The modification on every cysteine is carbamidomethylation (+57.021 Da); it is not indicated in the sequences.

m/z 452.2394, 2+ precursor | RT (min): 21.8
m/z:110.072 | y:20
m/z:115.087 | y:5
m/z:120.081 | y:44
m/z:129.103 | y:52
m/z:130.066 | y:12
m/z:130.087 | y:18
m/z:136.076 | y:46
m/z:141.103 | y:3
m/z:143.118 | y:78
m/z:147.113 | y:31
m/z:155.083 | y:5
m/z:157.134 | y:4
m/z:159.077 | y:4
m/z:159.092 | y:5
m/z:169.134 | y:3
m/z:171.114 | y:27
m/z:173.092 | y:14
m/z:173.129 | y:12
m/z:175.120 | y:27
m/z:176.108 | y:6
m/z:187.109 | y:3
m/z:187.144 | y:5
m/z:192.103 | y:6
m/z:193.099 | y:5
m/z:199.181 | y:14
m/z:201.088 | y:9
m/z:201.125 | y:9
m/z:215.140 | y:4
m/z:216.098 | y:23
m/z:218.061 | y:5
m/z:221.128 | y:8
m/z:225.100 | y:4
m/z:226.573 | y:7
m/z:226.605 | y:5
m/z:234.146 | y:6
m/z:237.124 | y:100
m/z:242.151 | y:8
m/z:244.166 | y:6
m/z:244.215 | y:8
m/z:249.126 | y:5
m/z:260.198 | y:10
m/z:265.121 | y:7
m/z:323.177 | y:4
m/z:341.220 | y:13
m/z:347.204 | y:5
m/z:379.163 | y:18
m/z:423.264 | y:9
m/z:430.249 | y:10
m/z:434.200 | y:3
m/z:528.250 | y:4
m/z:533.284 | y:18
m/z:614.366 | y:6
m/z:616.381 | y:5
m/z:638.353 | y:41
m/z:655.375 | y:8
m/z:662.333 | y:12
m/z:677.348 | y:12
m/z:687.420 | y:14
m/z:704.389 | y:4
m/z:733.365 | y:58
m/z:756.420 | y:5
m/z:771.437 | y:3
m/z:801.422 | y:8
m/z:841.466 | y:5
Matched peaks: a(2) = 143.118 | Imm-W = 159.092 | b(2) = 171.114 | y(1) = 175.120 | b(3) = 242.151 | y(3) = 347.204 | y(4) = 533.284 | y(5) = 662.333 | y(6) = 733.365
Assignment: AVAEWTAR
Match probability: 0.95
Mods: none
Mass error: +3.6 ppm
Explained intensity: 25%
Bond coverage: 5 of 7
Residues whose order the peaks leave open: A1-V2, T6-A7

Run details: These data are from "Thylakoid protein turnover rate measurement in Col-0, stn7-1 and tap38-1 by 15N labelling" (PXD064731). The origin of the sample is Arabidopsis thaliana. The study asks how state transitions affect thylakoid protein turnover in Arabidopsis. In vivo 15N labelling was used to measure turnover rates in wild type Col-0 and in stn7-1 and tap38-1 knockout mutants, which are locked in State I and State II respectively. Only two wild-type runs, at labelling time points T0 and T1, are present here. Proteins were proteolysed with trypsin. Acquisition details: instrument Orbitrap Exploris 240, fragmentation HCD.